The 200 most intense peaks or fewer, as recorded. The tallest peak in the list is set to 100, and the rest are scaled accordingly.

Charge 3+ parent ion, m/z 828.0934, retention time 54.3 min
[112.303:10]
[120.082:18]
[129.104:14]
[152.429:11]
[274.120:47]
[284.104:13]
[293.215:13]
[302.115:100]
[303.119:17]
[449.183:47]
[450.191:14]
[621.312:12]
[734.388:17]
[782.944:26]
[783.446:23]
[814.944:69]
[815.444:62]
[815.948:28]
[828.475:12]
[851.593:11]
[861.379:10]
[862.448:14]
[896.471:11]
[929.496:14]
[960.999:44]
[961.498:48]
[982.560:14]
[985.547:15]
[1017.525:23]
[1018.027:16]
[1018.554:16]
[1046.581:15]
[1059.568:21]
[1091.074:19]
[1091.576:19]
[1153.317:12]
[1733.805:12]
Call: DWFIYEPDLEKAIQLGM(ox)ELR
Assignment confidence: 90%
Elemental formula: C114H172N26O34S | Calculated mass: 2481.2250 Da | Explained intensity: 78% | Precursor neutral mass: 2481.258 Da | Order taken from the database: D1-W2, Y5-E6, P7-K11, A12-I13, G16-R20
Explained peaks: 302.115 [b2], 814.944 [y14++], 815.444 [y14++ isotope], 961.498 [y16++ isotope], 274.120 [a2], 449.183 [b3], 960.999 [y16++], 815.948 [y14++ 2nd isotope], 782.944 [y14-CH4SO++], 783.446 [y14-CH4SO++ isotope], 1017.525 [y17++], 1091.074 [y18++], 1091.576 [y18++ isotope], 120.082 [F immonium], 303.119 [b2 isotope], 734.388 [y6], 1018.027 [y17++ isotope], 1046.581 [y9], 862.448 [y7], 450.191 [b3 isotope], 284.104 [b2-H2O], 621.312 [y5]

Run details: The sample under study is from Desulfofundulus sp. TPOSR. Experimental condition: strain: TPOSR (DSM 110707); genome: GCF_011393055.1; material: cells; treatment: methanol (20 mM) as electron donor; time: mid-exponential phase. Proteins were subjected to digestion with trypsin. Which instrument and fragmentation? Orbitrap Exploris 480 and HCD.